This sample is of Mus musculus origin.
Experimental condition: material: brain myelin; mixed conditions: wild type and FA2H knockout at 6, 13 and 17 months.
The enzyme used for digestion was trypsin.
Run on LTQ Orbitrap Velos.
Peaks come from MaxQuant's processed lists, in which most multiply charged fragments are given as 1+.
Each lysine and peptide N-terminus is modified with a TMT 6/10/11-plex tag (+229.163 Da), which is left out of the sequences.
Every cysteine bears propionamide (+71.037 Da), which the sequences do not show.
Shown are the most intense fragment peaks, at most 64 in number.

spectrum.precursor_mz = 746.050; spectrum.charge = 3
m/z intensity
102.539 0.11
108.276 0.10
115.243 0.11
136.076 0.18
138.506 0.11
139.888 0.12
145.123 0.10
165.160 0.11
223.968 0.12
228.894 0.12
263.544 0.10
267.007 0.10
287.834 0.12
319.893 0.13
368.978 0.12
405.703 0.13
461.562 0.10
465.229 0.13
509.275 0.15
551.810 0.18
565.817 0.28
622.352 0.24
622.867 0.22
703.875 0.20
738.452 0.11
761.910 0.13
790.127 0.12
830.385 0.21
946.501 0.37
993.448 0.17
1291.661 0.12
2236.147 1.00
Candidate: NRPSFDAILYYYQSGGR, probability 90%
Modified residues: only the fixed ones; Calculated monoisotopic mass: 2235.1276 Da; Bonds covered: 5 of 16; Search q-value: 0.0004; Neutral mass: 2235.128 Da
Explained peaks: immonium Y at 136.076 | b7²⁺ at 509.275 | b8²⁺ at 565.817 | b9²⁺ at 622.352 | y7 at 830.385 | b6 at 946.501 | y8 at 993.448 | precursor at 2236.147